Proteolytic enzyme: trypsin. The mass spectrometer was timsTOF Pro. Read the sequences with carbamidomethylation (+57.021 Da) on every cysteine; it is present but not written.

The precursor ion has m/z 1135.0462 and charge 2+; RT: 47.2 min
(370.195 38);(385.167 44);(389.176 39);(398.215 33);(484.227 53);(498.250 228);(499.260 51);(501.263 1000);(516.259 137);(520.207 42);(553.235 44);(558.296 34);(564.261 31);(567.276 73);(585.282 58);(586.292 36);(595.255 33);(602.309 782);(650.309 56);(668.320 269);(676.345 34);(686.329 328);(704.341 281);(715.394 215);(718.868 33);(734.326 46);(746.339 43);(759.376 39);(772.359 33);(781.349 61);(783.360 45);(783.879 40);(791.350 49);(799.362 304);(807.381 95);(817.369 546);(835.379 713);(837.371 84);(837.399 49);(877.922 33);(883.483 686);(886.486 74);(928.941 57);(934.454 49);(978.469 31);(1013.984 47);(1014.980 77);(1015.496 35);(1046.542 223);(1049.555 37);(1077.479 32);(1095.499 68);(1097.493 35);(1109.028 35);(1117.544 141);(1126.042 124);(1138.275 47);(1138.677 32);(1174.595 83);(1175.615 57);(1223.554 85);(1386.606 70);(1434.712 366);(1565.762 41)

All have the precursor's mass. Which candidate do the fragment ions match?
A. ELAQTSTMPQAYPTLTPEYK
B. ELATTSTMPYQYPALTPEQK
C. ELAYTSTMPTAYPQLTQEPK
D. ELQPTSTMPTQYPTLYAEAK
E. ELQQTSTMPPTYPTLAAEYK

Answer B: ELATTSTMPYQYPALTPEQK. The b and y ions that match come to 2 for A, 16 for B, 7 for C, 1 for D and 2 for E.

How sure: 99%
Annotation:
501.26: y4
602.31: y5
715.39: y6
883.48: y8
1046.54: y9
1174.60: y10
1434.71: y12
1565.76: y13
978.47: y17^2+
1013.98: y18^2+
516.26: b5
704.34: b7
835.38: b8
1095.50: b10
1223.55: b11
1386.61: b12
498.25: b5-18
585.28: b6-18
686.33: b7-18
817.37: b8-18
1077.48: b10-18
676.35: a7
807.38: a8
1126.04: prec-18^2+
389.18: internal PYQ